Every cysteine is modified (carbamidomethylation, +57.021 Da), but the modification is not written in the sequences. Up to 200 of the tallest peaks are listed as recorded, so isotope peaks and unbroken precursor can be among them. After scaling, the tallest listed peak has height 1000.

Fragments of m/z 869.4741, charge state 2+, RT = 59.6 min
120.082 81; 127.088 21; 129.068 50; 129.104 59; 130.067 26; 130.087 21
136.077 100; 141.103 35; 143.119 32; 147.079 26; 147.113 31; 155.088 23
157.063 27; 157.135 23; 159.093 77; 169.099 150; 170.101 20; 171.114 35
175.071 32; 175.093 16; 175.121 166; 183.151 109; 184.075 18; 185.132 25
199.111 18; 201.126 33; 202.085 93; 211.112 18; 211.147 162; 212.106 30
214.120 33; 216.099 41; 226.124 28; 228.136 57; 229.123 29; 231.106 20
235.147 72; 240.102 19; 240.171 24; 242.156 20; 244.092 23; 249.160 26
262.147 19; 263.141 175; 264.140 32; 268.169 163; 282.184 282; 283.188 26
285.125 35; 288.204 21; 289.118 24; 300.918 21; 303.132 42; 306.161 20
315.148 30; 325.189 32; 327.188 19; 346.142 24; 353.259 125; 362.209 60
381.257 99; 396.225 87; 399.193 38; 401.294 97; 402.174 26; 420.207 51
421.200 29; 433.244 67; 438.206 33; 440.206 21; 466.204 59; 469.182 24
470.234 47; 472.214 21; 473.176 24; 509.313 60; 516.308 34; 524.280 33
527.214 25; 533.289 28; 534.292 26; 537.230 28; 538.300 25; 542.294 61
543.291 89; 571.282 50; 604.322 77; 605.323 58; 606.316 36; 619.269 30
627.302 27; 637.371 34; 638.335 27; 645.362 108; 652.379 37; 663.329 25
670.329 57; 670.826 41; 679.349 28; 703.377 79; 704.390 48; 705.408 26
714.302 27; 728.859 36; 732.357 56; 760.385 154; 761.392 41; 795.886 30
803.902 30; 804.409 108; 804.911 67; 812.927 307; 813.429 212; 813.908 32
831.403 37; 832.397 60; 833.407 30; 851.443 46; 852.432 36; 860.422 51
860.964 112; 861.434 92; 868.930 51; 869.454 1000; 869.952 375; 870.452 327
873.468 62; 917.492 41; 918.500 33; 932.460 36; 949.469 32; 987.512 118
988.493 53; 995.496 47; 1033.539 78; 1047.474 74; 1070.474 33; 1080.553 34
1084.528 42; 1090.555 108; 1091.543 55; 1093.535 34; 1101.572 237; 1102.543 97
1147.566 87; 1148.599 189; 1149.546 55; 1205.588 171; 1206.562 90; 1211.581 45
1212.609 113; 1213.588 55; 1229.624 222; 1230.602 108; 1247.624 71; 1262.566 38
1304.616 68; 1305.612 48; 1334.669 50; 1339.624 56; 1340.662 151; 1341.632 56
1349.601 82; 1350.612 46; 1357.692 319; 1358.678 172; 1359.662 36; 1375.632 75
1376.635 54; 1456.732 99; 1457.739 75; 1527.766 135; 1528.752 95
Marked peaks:
mz,ion
175.121,y1 +R
288.204,y2 +I
401.294,y3 +L
516.308,y4 +D
645.362,y5 +E
760.385,y6 +D
873.468,y7 +L
987.512,y8 +N
1101.572,y9 +N
1229.624,y10 +Q
1357.692,y11 +Q
679.349,y11 2+
1456.732,y12 +V
728.859,y12 2+
1527.766,y13 +A
812.927,y14 2+ +P
211.147,b2 +LP
282.184,b3 +A
381.257,b4 +V
509.313,b5 +Q
637.371,b6 +Q
1084.528,y9-NH3
1211.581,y10-H2O
1212.609,y10-NH3
606.316,y10-H2O 2+
1340.662,y11-NH3
670.329,y11-H2O 2+
804.409,y14-NH3 2+
1205.588,b11-NH3
183.151,a2
353.259,a4
860.964,parent-NH3 2+
141.103,int. PA-CO
143.119,int. AV-CO
169.099,int. PA
171.114,int. AV
228.136,int. VQ
268.169,int. PAV
396.225,int. PAVQ
638.335,int. PAVQQN
170.101,int. PA isotope
283.188,b3 isotope
670.826,y11-H2O 2+ isotope
761.392,y6 isotope
804.911,y14-NH3 2+ isotope
813.429,y14 2+ isotope
1457.739,y12 isotope
Suggested sequence: LPAVQQNNLDEDLIR
Confidence: 0.99
Runners-up: none found
Modified residues: none
Monoisotopic mass: 1736.9057 Da
Bond coverage: 14 of 14
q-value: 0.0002
Source protein: Ubiquitin-like modifier-activating enzyme 1 (UBA1, P22314)
Position in protein: 370-384
Specificity: one end was not made by the enzyme
Residues whose order the peaks leave open: none

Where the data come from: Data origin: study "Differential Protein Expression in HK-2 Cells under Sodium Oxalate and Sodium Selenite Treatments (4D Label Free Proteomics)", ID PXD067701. Organism of origin: Homo sapiens. Digestion enzyme: trypsin. Mass spectrometer Q Exactive, fragmentation HCD.